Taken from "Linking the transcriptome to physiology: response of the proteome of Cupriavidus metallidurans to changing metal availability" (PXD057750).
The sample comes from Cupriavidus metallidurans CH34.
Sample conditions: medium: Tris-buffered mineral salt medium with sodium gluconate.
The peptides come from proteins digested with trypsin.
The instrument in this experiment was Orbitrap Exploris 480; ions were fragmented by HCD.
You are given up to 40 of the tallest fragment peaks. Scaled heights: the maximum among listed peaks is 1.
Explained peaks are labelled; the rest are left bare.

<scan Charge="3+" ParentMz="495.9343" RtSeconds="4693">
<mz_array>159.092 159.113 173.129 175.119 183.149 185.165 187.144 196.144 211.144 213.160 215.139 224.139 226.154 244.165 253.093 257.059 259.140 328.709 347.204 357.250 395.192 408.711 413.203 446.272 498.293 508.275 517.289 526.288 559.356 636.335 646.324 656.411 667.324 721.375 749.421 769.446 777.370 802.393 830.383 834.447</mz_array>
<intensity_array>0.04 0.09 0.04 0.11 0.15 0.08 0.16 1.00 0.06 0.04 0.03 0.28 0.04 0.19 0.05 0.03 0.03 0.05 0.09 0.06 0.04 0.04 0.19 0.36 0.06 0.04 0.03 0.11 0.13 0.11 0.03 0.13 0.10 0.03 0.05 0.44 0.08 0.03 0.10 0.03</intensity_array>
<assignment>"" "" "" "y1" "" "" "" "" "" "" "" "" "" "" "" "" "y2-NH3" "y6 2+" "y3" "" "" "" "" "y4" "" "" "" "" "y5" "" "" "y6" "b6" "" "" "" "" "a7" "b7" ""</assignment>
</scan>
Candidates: {"MLHDLGYPIVATR": "99%"}
Chemical formula: C67H108N18O18S
Calculated monoisotopic mass: 1484.7810 Da
Mass error: +0.1 ppm
Intensity explained: 24%
Bond coverage: 6 of 12
Protein's organism: Cupriavidus metallidurans
Observed mass: 1484.781 Da